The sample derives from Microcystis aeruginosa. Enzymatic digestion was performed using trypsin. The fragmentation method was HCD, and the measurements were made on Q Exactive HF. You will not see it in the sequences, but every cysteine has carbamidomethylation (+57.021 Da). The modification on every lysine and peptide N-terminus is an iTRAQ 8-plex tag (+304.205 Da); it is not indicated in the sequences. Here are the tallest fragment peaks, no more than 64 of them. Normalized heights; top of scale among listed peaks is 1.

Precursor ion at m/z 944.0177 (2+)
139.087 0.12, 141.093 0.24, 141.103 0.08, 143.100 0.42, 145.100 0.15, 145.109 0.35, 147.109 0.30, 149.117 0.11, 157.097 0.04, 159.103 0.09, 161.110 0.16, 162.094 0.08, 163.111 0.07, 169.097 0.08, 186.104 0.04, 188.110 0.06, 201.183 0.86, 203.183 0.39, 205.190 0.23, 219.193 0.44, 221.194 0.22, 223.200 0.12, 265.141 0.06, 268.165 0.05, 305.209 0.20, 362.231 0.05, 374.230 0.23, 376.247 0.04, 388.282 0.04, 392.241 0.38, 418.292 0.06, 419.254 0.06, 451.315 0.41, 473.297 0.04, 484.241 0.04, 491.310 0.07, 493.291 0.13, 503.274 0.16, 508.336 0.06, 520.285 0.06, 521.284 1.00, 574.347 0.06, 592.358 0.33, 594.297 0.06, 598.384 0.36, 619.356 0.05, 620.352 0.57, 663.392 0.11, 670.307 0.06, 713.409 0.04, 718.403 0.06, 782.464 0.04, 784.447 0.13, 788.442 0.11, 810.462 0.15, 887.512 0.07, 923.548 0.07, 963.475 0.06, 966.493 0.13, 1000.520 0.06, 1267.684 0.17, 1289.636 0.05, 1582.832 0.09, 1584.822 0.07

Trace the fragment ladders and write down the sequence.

Precursor (2+) at m/z 944.0177: neutral mass 1886.021 Da.

The y ions, taken from the C-terminus, build up from water plus a proton (19.018):
y1 451.315: +432.297 = K(+304.21)
y2 598.384: +147.069 = F
y3 713.409: +115.025 = maybe D
y4 784.447: +71.038 = A
y6 1000.520: +216.073 = maybe D + T, or E + S; order not shown
y(n) 1267.684: +267.164 = a gap, not read here
Remaining mass between the last y ion and MH+: 619.34 = maybe E + W, after taking off the terminal +304.21; order not shown

b ladder from the N-terminus, baseline proton = 1.007:
b1 392.241: +391.234 = S with the terminal +304.21
b2 521.284: +129.043 = E
b3 620.352: +99.068 = V
b5 788.442: +168.090 = maybe A + P; order not shown
b6 887.512: +99.070 = V
b(n) 1289.636: +402.124 = a gap, not read here
From the last b ion to the whole peptide (MH+, less water): 579.38 = maybe F + K(+304.21); order not shown

That gives SEV[168.090]V[216.073]A[115.025]FK; these steps do not settle the rest.

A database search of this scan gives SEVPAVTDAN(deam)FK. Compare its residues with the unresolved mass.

PA accounts for the 168.090 gap (calc. 168.090).
TD accounts for the 216.073 gap (calc. 216.075).
N(deam) accounts for the 115.025 gap (calc. 115.027).
Total: 1886.025 Da calculated, 1886.021 Da from the precursor.

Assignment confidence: 99%
Matched peaks:
  268.165 int VPA
  305.209 cleaved tag
  392.241 b1
  451.315 y1
  484.241 int PAVTD
  493.291 a2
  503.274 b2-H2O
  521.284 b2
  592.358 a3
  598.384 y2
  620.352 b3
  713.409 y3
  784.447 y4
  788.442 b5
  887.512 b6
  1000.520 y6
  1267.684 y9
  1289.636 b10